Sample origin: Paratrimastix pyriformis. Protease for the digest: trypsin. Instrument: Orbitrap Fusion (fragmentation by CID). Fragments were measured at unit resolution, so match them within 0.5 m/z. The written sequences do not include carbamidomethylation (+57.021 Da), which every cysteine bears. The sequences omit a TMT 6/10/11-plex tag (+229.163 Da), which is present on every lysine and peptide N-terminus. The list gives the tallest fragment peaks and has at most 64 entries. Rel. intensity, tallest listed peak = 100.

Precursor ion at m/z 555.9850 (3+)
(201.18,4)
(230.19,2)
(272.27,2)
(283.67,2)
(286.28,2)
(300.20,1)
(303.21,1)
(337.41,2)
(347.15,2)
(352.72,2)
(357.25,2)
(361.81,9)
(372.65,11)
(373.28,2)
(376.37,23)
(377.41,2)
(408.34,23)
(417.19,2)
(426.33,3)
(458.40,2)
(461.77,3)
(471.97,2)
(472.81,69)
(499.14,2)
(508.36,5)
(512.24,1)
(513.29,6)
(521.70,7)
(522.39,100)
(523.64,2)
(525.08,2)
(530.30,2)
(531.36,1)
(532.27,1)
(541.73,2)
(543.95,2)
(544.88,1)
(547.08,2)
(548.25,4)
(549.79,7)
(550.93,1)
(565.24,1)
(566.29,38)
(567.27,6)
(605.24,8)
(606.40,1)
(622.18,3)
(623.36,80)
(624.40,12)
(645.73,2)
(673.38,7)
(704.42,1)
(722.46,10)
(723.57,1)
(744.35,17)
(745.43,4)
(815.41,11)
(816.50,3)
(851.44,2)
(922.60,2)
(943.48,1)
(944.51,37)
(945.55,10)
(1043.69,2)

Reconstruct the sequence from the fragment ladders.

The precursor ion (m/z 555.9850, charge 3+) has a neutral mass of 1664.933 Da.

Stepping through the y ions from the C-terminus, beginning from water plus a proton (19.018):
y1 376.37: +357.35 = K(+229.16)
y ion 566.29: +189.92 = a gap, left open
y ion 623.36: +57.07 = G
y ion 722.46: +99.10 = V
y ion 851.44: +128.98 = E
Gap from the last y ion to MH+: 814.50 = a gap, left open

We read the b series from the N-terminus, starting from a proton (1.007):
b ion 673.38: +672.37 = a gap, left open
b ion 744.35: +70.97 = A
b ion 815.41: +71.06 = A
b ion 944.51: +129.10 = E

Result: [672.37]AAEVG[189.92]K, incomplete where a mass is shown.

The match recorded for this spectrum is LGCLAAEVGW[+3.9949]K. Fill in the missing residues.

672.37 = [+229.1629]-LGC[+57.0215]L (calculated 672.383)
189.92 = W[+3.9949] (calculated 190.074)
The whole peptide comes to 1664.933 Da, against 1664.933 measured.

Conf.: highly likely, 90%
Fragment ions: y4++ (361.81); b5++ (372.65); y1 (376.37); y1 isotope (377.41); b6++ (408.34); y5-H2O++ (417.19); y5++ (426.33); y6++ (461.77); b7++ (472.81); b8-H2O++ (513.29); b8++ (522.39); y2-H2O (548.25); y2 (566.29); y2 isotope (567.27); y3 (623.36); y3 isotope (624.40); b10++ (645.73); b4 (673.38); y4 (722.46); y4 isotope (723.57); b5 (744.35); b5 isotope (745.43); b6 (815.41); b6 isotope (816.50); y5 (851.44); b7 (944.51); b7 isotope (945.55)